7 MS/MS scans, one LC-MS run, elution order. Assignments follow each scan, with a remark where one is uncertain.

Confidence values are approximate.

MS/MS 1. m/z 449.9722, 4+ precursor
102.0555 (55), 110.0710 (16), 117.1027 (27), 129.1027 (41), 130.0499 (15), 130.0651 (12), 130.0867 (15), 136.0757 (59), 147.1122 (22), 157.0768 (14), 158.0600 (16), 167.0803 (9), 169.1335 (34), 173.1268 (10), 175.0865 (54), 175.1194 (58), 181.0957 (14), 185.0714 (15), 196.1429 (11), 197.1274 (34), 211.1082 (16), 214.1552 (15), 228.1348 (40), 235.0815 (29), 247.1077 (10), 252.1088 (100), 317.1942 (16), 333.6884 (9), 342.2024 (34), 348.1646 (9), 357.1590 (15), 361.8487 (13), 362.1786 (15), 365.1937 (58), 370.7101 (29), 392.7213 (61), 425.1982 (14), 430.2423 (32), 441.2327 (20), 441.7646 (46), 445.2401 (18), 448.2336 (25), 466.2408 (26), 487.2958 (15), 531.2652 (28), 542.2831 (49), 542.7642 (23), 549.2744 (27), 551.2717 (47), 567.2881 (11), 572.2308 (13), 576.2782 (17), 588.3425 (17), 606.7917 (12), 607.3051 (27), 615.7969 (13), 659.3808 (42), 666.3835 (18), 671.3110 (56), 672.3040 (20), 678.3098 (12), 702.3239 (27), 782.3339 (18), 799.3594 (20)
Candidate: NHITTEW(ox)DTPRPSAR - 0.75
Annotation:
102.0555 55 imm(E)
110.0710 16 imm(H)
117.1027 27 unassigned
129.1027 41 unassigned
130.0499 15 unassigned
130.0651 12 unassigned
130.0867 15 unassigned
136.0757 59 unassigned
147.1122 22 unassigned
157.0768 14 unassigned
158.0600 16 unassigned
167.0803 9 unassigned
169.1335 34 unassigned
173.1268 10 unassigned
175.0865 54 unassigned
175.1194 58 y1+
181.0957 14 unassigned
185.0714 15 unassigned
196.1429 11 unassigned
197.1274 34 unassigned
211.1082 16 unassigned
214.1552 15 unassigned
228.1348 40 unassigned
235.0815 29 b2-NH3+
247.1077 10 unassigned
252.1088 100 b2+
317.1942 16 unassigned
333.6884 9 y6-NH3++
342.2024 34 y6++
348.1646 9 b3-NH3+
357.1590 15 unassigned
361.8487 13 unassigned
362.1786 15 unassigned
365.1937 58 b3+
370.7101 29 unassigned
392.7213 61 y7++
425.1982 14 unassigned
430.2423 32 y4+
441.2327 20 y8-H2O++
441.7646 46 unassigned
445.2401 18 unassigned
448.2336 25 b4-H2O+
466.2408 26 b4+
487.2958 15 unassigned
531.2652 28 unassigned
542.2831 49 unassigned
542.7642 23 y9-NH3++
549.2744 27 b5-H2O+
551.2717 47 y9++
567.2881 11 b5+
572.2308 13 unassigned
576.2782 17 unassigned
588.3425 17 unassigned
606.7917 12 y10-H2O++
607.3051 27 unassigned
615.7969 13 y10++
659.3808 42 unassigned
666.3835 18 unassigned
671.3110 56 unassigned
672.3040 20 unassigned
678.3098 12 unassigned
702.3239 27 unassigned
782.3339 18 unassigned
799.3594 20 unassigned

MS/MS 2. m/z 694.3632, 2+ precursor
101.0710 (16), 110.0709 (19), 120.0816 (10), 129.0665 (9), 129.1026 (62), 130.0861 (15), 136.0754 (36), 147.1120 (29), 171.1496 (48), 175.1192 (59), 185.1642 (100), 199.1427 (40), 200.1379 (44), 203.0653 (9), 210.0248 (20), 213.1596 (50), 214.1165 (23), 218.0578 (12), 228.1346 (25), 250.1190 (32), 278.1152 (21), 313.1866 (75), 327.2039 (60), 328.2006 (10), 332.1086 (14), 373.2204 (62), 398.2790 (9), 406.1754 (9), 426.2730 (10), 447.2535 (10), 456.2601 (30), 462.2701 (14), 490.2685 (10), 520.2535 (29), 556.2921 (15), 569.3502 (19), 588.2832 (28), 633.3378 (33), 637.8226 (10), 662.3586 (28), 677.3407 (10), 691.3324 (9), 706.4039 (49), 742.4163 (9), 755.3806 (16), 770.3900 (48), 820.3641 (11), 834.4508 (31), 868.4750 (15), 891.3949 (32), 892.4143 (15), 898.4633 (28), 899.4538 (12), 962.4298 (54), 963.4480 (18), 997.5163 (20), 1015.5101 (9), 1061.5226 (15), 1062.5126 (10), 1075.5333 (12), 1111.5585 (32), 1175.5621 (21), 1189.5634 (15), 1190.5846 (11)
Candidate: none found

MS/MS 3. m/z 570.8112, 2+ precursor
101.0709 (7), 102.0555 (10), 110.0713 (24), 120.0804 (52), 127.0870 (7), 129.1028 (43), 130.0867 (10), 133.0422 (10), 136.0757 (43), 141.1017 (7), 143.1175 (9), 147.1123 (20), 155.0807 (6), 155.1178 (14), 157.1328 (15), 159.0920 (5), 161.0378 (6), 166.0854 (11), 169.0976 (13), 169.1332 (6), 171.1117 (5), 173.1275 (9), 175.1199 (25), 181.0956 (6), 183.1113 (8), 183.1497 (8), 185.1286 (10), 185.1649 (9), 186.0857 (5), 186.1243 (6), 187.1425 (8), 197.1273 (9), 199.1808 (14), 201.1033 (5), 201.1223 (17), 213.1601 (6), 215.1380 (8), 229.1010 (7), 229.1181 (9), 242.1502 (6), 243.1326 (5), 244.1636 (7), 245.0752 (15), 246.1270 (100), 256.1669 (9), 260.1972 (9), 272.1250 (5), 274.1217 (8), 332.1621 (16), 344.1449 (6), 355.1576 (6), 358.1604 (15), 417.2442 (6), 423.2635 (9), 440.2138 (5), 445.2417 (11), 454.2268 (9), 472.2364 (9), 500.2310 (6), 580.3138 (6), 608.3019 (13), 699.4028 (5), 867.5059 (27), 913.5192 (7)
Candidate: C(cam)LPAYIYLK - 0.75
Annotation:
101.0709 7 unassigned
102.0555 10 unassigned
110.0713 24 unassigned
120.0804 52 unassigned
127.0870 7 unassigned
129.1028 43 y1-H2O+
130.0867 10 y1-NH3+
133.0422 10 a1+
136.0757 43 imm(Y)
141.1017 7 unassigned
143.1175 9 unassigned
147.1123 20 y1+
155.0807 6 unassigned
155.1178 14 unassigned
157.1328 15 unassigned
159.0920 5 unassigned
161.0378 6 unassigned
166.0854 11 unassigned
169.0976 13 unassigned
169.1332 6 unassigned
171.1117 5 unassigned
173.1275 9 unassigned
175.1199 25 unassigned
181.0956 6 unassigned
183.1113 8 unassigned
183.1497 8 unassigned
185.1286 10 unassigned
185.1649 9 unassigned
186.0857 5 unassigned
186.1243 6 unassigned
187.1425 8 unassigned
197.1273 9 unassigned
199.1808 14 unassigned
201.1033 5 unassigned
201.1223 17 unassigned
213.1601 6 unassigned
215.1380 8 unassigned
229.1010 7 unassigned
229.1181 9 unassigned
242.1502 6 unassigned
243.1326 5 unassigned
244.1636 7 unassigned
245.0752 15 unassigned
246.1270 100 a2+
256.1669 9 unassigned
260.1972 9 y2+
272.1250 5 unassigned
274.1217 8 b2+
332.1621 16 PAY internal
344.1449 6 unassigned
355.1576 6 unassigned
358.1604 15 unassigned
417.2442 6 unassigned
423.2635 9 y3+
440.2138 5 unassigned
445.2417 11 LPAY internal
454.2268 9 unassigned
472.2364 9 unassigned
500.2310 6 unassigned
580.3138 6 unassigned
608.3019 13 unassigned
699.4028 5 y5+
867.5059 27 y7+
913.5192 7 unassigned

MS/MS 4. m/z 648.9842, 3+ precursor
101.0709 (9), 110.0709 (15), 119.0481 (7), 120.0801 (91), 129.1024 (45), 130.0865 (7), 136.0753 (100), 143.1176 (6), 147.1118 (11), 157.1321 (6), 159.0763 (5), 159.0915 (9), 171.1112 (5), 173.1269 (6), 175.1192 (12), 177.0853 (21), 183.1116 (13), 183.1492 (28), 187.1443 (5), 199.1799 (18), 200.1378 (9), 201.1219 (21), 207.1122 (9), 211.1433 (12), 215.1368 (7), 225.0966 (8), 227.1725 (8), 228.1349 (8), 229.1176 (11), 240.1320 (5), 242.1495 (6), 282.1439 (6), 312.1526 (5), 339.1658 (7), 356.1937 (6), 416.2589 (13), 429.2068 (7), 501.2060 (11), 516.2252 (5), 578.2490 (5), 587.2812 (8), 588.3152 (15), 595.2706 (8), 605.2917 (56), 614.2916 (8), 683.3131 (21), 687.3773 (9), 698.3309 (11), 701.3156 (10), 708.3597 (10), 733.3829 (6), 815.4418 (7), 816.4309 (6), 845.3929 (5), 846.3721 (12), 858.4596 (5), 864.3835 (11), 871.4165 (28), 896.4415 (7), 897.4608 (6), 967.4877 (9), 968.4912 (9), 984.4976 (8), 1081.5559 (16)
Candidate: HSEFISYPIYLW(diox)TEK - 0.85
Annotation:
101.0709 9 unassigned
110.0709 15 imm(H)
119.0481 7 unassigned
120.0801 91 imm(F)
129.1024 45 y1-H2O+
130.0865 7 y1-NH3+
136.0753 100 imm(Y)
143.1176 6 unassigned
147.1118 11 y1+
157.1321 6 unassigned
159.0763 5 unassigned
159.0915 9 imm(W)
171.1112 5 unassigned
173.1269 6 IS-CO internal
175.1192 12 unassigned
177.0853 21 unassigned
183.1116 13 IS-H2O internal
183.1492 28 PI-CO internal
187.1443 5 unassigned
199.1799 18 unassigned
200.1378 9 unassigned
201.1219 21 IS internal
207.1122 9 unassigned
211.1433 12 PI internal
215.1368 7 unassigned
225.0966 8 b2+
227.1725 8 unassigned
228.1349 8 unassigned
229.1176 11 unassigned
240.1320 5 unassigned
242.1495 6 unassigned
282.1439 6 unassigned
312.1526 5 unassigned
339.1658 7 unassigned
356.1937 6 unassigned
416.2589 13 unassigned
429.2068 7 unassigned
501.2060 11 b4+
516.2252 5 unassigned
578.2490 5 y4-NH3+
587.2812 8 unassigned
588.3152 15 unassigned
595.2706 8 y4+
605.2917 56 unassigned
614.2916 8 b5+
683.3131 21 b6-H2O+
687.3773 9 unassigned
698.3309 11 unassigned
701.3156 10 b6+
708.3597 10 y5+
733.3829 6 unassigned
815.4418 7 unassigned
816.4309 6 unassigned
845.3929 5 unassigned
846.3721 12 b7-H2O+
858.4596 5 unassigned
864.3835 11 b7+
871.4165 28 y6+
896.4415 7 unassigned
897.4608 6 unassigned
967.4877 9 unassigned
968.4912 9 unassigned
984.4976 8 y7+
1081.5559 16 y8+

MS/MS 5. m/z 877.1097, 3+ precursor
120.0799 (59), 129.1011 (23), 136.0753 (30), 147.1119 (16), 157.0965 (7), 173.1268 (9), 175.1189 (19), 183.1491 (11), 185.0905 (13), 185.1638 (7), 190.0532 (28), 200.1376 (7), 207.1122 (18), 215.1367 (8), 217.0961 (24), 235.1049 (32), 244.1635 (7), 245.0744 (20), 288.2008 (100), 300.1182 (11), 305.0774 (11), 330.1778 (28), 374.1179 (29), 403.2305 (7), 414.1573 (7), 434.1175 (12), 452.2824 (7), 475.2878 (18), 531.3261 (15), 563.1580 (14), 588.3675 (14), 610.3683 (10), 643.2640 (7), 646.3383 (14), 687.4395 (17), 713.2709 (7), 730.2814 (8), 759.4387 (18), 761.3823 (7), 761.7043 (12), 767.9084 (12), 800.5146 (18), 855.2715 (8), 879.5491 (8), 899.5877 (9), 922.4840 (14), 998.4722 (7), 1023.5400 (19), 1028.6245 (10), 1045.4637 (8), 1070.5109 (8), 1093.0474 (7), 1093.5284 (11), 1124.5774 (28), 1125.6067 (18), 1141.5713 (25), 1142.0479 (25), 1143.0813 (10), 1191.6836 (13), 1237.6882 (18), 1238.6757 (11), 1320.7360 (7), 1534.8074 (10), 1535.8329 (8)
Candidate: FSLPSDNTQSW(ox)LLTTYLDKDLR - 0.65
Annotation:
120.0799 59 imm(F)
129.1011 23 unassigned
136.0753 30 imm(Y)
147.1119 16 unassigned
157.0965 7 PS-CO internal
173.1268 9 unassigned
175.1189 19 y1+
183.1491 11 unassigned
185.0905 13 PS internal
185.1638 7 unassigned
190.0532 28 unassigned
200.1376 7 unassigned
207.1122 18 a2+
215.1367 8 unassigned
217.0961 24 b2-H2O+
235.1049 32 b2+
244.1635 7 unassigned
245.0744 20 unassigned
288.2008 100 y2+
300.1182 11 PSD internal
305.0774 11 unassigned
330.1778 28 b3-H2O+
374.1179 29 unassigned
403.2305 7 y3+
414.1573 7 unassigned
434.1175 12 unassigned
452.2824 7 unassigned
475.2878 18 unassigned
531.3261 15 y4+
563.1580 14 unassigned
588.3675 14 unassigned
610.3683 10 unassigned
643.2640 7 PSDNTQ internal
646.3383 14 unassigned
687.4395 17 unassigned
713.2709 7 unassigned
730.2814 8 unassigned
759.4387 18 y6+
761.3823 7 y19+++
761.7043 12 unassigned
767.9084 12 y12-H2O++
800.5146 18 unassigned
855.2715 8 unassigned
879.5491 8 unassigned
899.5877 9 unassigned
922.4840 14 y7+
998.4722 7 unassigned
1023.5400 19 y8+
1028.6245 10 unassigned
1045.4637 8 unassigned
1070.5109 8 unassigned
1093.0474 7 y18++
1093.5284 11 unassigned
1124.5774 28 y9+
1125.6067 18 unassigned
1141.5713 25 y19++
1142.0479 25 unassigned
1143.0813 10 unassigned
1191.6836 13 unassigned
1237.6882 18 y10+
1238.6757 11 unassigned
1320.7360 7 unassigned
1534.8074 10 y12-H2O+
1535.8329 8 y12-NH3+

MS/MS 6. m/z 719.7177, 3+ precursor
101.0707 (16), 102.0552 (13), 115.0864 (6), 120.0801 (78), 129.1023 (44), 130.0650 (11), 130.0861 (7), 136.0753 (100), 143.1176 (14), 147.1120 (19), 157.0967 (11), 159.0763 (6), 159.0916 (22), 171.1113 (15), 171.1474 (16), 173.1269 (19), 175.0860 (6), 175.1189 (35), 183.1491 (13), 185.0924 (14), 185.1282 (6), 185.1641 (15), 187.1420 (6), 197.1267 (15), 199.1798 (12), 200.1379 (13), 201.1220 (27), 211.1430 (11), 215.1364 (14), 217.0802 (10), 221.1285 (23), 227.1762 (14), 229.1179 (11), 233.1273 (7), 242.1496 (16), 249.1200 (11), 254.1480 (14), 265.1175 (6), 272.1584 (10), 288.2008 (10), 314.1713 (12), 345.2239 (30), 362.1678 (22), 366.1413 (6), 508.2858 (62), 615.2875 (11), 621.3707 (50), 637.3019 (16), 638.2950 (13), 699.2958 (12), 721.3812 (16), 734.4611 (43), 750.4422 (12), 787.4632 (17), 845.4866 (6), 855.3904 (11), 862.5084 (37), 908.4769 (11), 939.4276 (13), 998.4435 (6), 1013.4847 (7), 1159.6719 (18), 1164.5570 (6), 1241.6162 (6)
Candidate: LGTYW(ox)PYTPSIQLLYGLR - 0.70
Annotation:
101.0707 16 imm(Q)
102.0552 13 unassigned
115.0864 6 unassigned
120.0801 78 unassigned
129.1023 44 unassigned
130.0650 11 unassigned
130.0861 7 unassigned
136.0753 100 imm(Y)
143.1176 14 a2+
147.1120 19 unassigned
157.0967 11 PS-CO internal
159.0763 6 GT internal
159.0916 22 imm(W)
171.1113 15 b2+
171.1474 16 unassigned
173.1269 19 SI-CO internal
175.0860 6 unassigned
175.1189 35 y1+
183.1491 13 unassigned
185.0924 14 PS internal
185.1282 6 unassigned
185.1641 15 unassigned
187.1420 6 unassigned
197.1267 15 unassigned
199.1798 12 LL-CO internal
200.1379 13 unassigned
201.1220 27 SI internal
211.1430 11 unassigned
215.1364 14 unassigned
217.0802 10 unassigned
221.1285 23 unassigned
227.1762 14 LL internal
229.1179 11 unassigned
233.1273 7 unassigned
242.1496 16 IQ internal
249.1200 11 unassigned
254.1480 14 b3-H2O+
265.1175 6 TY internal
272.1584 10 b3+
288.2008 10 y2+
314.1713 12 unassigned
345.2239 30 y3+
362.1678 22 PYT internal
366.1413 6 YW(ox) internal
508.2858 62 y4+
615.2875 11 unassigned
621.3707 50 y5+
637.3019 16 b5+
638.2950 13 unassigned
699.2958 12 unassigned
721.3812 16 unassigned
734.4611 43 y6+
750.4422 12 unassigned
787.4632 17 unassigned
845.4866 6 y7-NH3+
855.3904 11 unassigned
862.5084 37 y7+
908.4769 11 unassigned
939.4276 13 unassigned
998.4435 6 b8+
1013.4847 7 unassigned
1159.6719 18 y10+
1164.5570 6 b10-H2O+
1241.6162 6 unassigned

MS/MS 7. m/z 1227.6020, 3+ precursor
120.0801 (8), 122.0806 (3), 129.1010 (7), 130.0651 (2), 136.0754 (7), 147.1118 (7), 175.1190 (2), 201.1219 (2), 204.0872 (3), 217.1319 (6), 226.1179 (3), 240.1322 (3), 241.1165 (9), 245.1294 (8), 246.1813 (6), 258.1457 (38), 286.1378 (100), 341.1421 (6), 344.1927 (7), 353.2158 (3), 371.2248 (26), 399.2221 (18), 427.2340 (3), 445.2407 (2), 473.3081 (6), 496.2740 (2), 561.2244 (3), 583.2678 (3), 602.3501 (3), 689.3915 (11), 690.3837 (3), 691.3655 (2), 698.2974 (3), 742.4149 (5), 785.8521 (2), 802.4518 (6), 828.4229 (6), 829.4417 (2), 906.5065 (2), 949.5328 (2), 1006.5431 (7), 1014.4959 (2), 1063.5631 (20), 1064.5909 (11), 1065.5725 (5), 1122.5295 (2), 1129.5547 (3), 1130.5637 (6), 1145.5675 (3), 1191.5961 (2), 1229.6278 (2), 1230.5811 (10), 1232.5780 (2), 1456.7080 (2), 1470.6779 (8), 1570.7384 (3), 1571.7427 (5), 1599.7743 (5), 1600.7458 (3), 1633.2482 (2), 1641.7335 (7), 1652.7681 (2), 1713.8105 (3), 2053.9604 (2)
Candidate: N(deam)GIIPFVTVFHWDTPQDLEDEYGGFLSENIVK - 0.85
Annotation:
120.0801 8 imm(F)
122.0806 3 unassigned
129.1010 7 y1-H2O+
130.0651 2 unassigned
136.0754 7 imm(Y)
147.1118 7 y1+
175.1190 2 unassigned
201.1219 2 VT internal
204.0872 3 unassigned
217.1319 6 PF-CO internal
226.1179 3 PQ internal
240.1322 3 unassigned
241.1165 9 unassigned
245.1294 8 PF internal
246.1813 6 y2+
258.1457 38 a3+
286.1378 100 b3+
341.1421 6 PQD internal
344.1927 7 PFV internal
353.2158 3 unassigned
371.2248 26 a4+
399.2221 18 b4+
427.2340 3 unassigned
445.2407 2 PFVT internal
473.3081 6 y4+
496.2740 2 b5+
561.2244 3 unassigned
583.2678 3 PQDLE internal
602.3501 3 y5+
689.3915 11 y6+
690.3837 3 unassigned
691.3655 2 unassigned
698.2974 3 PQDLED internal
742.4149 5 b7+
785.8521 2 unassigned
802.4518 6 y7+
828.4229 6 unassigned
829.4417 2 unassigned
906.5065 2 unassigned
949.5328 2 y8+
1006.5431 7 y9+
1014.4959 2 unassigned
1063.5631 20 y10+
1064.5909 11 unassigned
1065.5725 5 unassigned
1122.5295 2 unassigned
1129.5547 3 unassigned
1130.5637 6 unassigned
1145.5675 3 unassigned
1191.5961 2 unassigned
1229.6278 2 unassigned
1230.5811 10 unassigned
1232.5780 2 unassigned
1456.7080 2 unassigned
1470.6779 8 unassigned
1570.7384 3 unassigned
1571.7427 5 unassigned
1599.7743 5 y14+
1600.7458 3 unassigned
1633.2482 2 y28-NH3++
1641.7335 7 unassigned
1652.7681 2 b29-H2O++
1713.8105 3 unassigned
2053.9604 2 unassigned

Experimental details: The sample was prepared from Arabidopsis thaliana. Experimental condition: strain: Col-0; material: seedling nuclei; time: 15-day-old seedlings; medium: MS medium with 1% sucrose; extract: nuclear protein extract. Digested with trypsin. Measurements were performed with Q Exactive Plus as the instrument.